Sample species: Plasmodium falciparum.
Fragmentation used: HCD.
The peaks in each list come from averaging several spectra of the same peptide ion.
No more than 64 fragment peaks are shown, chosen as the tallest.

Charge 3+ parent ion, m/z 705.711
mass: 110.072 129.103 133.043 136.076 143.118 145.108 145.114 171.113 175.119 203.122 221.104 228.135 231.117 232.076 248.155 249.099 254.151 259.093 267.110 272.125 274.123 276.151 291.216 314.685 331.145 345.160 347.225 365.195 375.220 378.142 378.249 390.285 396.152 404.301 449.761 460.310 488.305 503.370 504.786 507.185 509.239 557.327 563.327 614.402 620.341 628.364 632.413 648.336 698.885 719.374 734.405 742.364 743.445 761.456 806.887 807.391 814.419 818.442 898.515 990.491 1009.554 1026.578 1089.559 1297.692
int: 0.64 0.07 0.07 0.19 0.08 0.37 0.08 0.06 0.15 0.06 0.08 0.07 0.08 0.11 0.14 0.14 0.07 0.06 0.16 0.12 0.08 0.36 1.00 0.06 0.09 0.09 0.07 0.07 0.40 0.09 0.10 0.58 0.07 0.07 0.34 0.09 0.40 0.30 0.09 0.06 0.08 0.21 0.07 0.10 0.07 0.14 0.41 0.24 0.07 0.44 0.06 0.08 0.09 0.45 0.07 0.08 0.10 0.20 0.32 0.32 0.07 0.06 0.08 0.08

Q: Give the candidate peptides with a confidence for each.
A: [iTRAQ4plex]-MVLC[Carbamidomethyl]AVGDVQHEEIVK[iTRAQ4plex]
P(correct): 99%

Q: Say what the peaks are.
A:
y1	291.216
Imm-H	110.072
y2	390.285
y5	761.456
b5	719.374
y4	632.413
b3	488.305
b2	375.220
whole tag	145.108
b1	276.151
y6 2+	449.761
b8	990.491
y6	898.515
y3	503.370
b4	648.336
b6	818.442
int HE	267.110
int HE-H2O	249.099
a1	248.155
int VGD	272.125
int C[Carbamidomethyl]A	232.076
y13 2+	814.419
y4-H2O	614.402
a3	460.310
int HEE-H2O	378.142
y5-H2O	743.445
y7-H2O 2+	504.786
int LC[Carbamidomethyl]A	345.160
int C[Carbamidomethyl]AV	331.145
y10	1297.692
int HEEI	509.239
b13 2+ isotope	807.391
b12 2+	742.364
int AV-CO	143.118
b9	1089.559
int LC[Carbamidomethyl]	274.123
int HEE	396.152
Imm-C(cam)	133.043
a4	620.341
a2	347.225
b13 2+	806.887
int VQH	365.195
y11 2+	698.885
int VQ	228.135
y7-NH3	1009.554
y8 2+	563.327
y12 2+	734.405
int AV	171.113
y7	1026.578
int EE	259.093

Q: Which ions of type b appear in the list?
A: b1, b2, b3, b4, b5, b6, b8, b9, b12 and b13.

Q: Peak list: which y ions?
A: y1, y2, y3, y4, y5, y6, y7, y8, y10, y11, y12 and y13.

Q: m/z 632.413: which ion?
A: The signal at m/z 632.413 is annotated y4: the last 4 residues (EIVK), charge 1+.